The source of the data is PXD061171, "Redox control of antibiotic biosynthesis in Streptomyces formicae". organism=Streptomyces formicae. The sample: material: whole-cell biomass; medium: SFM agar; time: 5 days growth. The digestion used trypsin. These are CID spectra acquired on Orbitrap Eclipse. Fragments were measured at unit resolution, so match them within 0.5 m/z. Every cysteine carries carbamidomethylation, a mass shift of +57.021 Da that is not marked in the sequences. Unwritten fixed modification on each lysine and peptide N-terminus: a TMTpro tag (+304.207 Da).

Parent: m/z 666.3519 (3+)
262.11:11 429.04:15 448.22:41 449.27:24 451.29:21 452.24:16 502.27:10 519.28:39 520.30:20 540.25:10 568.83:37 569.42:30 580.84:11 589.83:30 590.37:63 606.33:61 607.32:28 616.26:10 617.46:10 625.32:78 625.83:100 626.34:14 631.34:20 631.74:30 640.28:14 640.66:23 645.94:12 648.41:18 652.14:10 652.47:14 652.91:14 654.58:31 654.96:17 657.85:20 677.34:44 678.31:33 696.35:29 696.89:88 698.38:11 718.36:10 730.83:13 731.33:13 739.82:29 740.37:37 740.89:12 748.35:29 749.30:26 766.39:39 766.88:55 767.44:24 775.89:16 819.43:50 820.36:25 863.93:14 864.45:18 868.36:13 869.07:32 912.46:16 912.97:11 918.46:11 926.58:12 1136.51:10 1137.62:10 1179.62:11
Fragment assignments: 625.83: b9^2+, 606.33: y5, 819.43: b5, 677.34: y6, 448.22: y3, 519.28: y4, 766.39: b13-18^2+, 740.37: b12^2+, 568.83: b8^2+, 589.83: y11^2+, 748.35: y7, 696.35: b11^2+, 607.32: y5 13C, 820.36: b5 13C, 640.66: y12^2+, 912.46: b15^2+, 775.89: b13^2+, 868.36: b14^2+, 262.11: y2, 580.84: y11-18^2+, 918.46: y9, 1136.51: b8, 718.36: b4, 502.27: y4-17
Rank 1: LANDTPYGLAASAWSR (prob. 0.99)
Mods: only the fixed ones
Monoisotopic mass: 1996.0339 Da
Share of listed intensity explained: 44%
Bond coverage: 11 of 15
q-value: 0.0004
Measured neutral mass: 1996.034 Da
Order taken from the database: L1-D4, P6-Y7